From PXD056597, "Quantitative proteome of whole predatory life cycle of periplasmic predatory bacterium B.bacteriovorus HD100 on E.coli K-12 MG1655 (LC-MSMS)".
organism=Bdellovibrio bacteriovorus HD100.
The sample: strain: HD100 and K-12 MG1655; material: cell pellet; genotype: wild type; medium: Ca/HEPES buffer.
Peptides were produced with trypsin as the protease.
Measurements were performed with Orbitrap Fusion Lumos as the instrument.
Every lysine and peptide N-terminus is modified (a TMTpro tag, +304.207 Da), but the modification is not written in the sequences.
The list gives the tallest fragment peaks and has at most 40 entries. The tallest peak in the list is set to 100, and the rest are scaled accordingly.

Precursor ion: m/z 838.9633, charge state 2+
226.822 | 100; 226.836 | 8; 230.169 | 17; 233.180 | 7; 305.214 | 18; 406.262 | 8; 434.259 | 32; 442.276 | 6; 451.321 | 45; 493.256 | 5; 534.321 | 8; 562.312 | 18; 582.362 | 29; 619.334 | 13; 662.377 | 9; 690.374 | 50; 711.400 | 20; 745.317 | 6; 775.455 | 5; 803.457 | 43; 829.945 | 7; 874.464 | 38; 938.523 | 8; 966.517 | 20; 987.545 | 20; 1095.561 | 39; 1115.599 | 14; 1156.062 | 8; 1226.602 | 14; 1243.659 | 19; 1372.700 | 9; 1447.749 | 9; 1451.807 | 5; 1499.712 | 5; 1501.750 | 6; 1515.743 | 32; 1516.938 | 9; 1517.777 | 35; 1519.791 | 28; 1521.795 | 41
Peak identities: 451.32 is y1, 582.36 is y2, 711.40 is y3, 874.46 is y4, 987.55 is y5, 1115.60 is y7, 1243.66 is y8, 434.26 is b1, 562.31 is b2, 619.33 is b3, 690.37 is b4, 803.46 is b5, 966.52 is b6, 1095.56 is b7, 1226.60 is b8, 406.26 is a1, 534.32 is a2, 662.38 is a4, 938.52 is a6, 829.95 is parent-H2O^2, 305.21 is intact tag
Putative peptide: EQGAIYEMK, almost certain
Modified residues: only the fixed ones
Chemical formula: C62[13C]14H123N13[15N]4O22S
Backbone bonds with an ion: 8 of 8
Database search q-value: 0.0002
Protein: Uncharacterized protein (Bd0075, Q6MRK3)
Residues: 938-946
Organism: Bdellovibrio bacteriovorus
Measured neutral mass: 1675.912 Da
Stretches of unproven order: none